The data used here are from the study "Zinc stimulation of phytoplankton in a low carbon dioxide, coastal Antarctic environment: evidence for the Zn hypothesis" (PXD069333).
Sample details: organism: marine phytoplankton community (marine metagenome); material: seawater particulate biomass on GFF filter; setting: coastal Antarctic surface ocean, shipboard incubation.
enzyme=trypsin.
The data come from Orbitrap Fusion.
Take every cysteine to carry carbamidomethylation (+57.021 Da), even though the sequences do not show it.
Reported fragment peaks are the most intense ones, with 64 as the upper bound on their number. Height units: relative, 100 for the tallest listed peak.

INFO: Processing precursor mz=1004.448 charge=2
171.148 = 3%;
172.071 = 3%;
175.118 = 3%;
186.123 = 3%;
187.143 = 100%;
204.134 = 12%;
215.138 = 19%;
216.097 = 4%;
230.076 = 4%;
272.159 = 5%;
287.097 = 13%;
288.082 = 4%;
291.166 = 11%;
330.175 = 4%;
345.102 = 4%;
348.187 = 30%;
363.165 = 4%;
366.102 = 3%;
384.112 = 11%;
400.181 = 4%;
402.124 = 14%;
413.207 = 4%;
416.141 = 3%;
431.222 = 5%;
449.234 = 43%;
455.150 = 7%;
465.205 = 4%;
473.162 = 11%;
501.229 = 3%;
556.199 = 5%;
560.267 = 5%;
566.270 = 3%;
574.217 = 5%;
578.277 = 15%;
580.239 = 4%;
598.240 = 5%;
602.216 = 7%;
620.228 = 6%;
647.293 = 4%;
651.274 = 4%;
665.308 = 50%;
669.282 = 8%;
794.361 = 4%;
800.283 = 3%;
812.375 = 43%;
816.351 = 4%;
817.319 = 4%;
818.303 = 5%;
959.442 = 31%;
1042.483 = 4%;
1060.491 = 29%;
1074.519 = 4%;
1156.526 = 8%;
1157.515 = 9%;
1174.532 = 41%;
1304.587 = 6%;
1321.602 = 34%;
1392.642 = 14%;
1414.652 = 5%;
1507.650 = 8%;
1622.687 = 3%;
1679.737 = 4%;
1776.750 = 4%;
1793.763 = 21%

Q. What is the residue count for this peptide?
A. The peptide has 20 residues.

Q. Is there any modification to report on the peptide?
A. None to report.

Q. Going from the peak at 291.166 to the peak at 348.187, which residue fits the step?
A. Delta = 57.021; match: glycine (G) (residue mass 57.021).

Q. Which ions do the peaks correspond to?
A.
172.071,internal-GGG
186.123,y2-H2O
187.143,a2
204.134,y2
215.138,b2
216.097,internal-NT
230.076,internal-GGD
272.159,b3
287.097,internal-GGGD
288.082,internal-GDD
291.166,y3
330.175,y4-H2O
345.102,internal-GGDD
348.187,y4
363.165,internal-FNT
431.222,y5-H2O
449.234,y5
501.229,b6
560.267,y6-H2O
578.277,y6
598.240,b7-H2O
647.293,y7-H2O
665.308,y7
669.282,b8-H2O
794.361,y8-H2O
812.375,y8
816.351,b9-H2O
959.442,y9
1042.483,y10-H2O
1060.491,y10
1156.526,y11-H2O
1157.515,y11-NH3
1174.532,y11
1321.602,y12
1392.642,y13
1622.687,y15
1793.763,y18

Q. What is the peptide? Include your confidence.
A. TIGGGDDAFNTFFSETGSGK, very high

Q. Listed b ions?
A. b2, b3 and b6.